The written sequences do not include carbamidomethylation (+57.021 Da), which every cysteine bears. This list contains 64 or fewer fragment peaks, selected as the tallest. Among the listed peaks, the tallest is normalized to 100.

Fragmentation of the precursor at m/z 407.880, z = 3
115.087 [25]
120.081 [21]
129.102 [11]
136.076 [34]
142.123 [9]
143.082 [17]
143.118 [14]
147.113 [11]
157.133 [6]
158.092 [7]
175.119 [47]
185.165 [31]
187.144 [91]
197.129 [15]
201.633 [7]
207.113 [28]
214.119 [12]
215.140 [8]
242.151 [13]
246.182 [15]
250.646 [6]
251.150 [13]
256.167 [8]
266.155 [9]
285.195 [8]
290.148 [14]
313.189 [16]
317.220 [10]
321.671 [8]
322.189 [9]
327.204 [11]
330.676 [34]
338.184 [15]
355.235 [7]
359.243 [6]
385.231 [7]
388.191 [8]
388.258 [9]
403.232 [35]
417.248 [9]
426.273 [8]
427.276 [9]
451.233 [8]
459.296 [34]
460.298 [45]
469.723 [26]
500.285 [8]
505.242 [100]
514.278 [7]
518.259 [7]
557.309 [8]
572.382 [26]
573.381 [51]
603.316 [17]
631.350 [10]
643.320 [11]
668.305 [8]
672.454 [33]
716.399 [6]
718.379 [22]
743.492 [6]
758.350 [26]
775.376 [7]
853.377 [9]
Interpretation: LHAEVDGPIDR, probability 90%
Theoretical neutral mass: 1220.6149 Da; Explained intensity: 14%; Backbone bonds with an ion: 8 of 10; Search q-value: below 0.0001; Protein match: Possible hydrolase (atsF, Q6MX15); Protein positions: 298-308; Stretches of unproven order: L1-H2, V5-D6
Annotated peaks: {"175.12": "y1", "403.23": "y3", "290.15": "y2", "251.15": "b2", "322.19": "b3", "500.29": "y4", "451.23": "b4", "557.31": "y5", "158.09": "y1-NH3", "250.65": "y4^2+"}
Another precursor seems to contribute: AAVIAAAVK, charge 2, m/z 407.26; its peaks: b2 143.08, y1 147.11, b3 242.15, y2 246.18, y3 317.22, b4 355.24, y4 388.26, b5 426.27, y5 459.30, y6 572.38

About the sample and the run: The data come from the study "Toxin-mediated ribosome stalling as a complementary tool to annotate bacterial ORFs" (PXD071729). The sample was prepared from Mycobacterium tuberculosis H37Rv. Proteins were digested with trypsin. Acquired on Orbitrap Eclipse.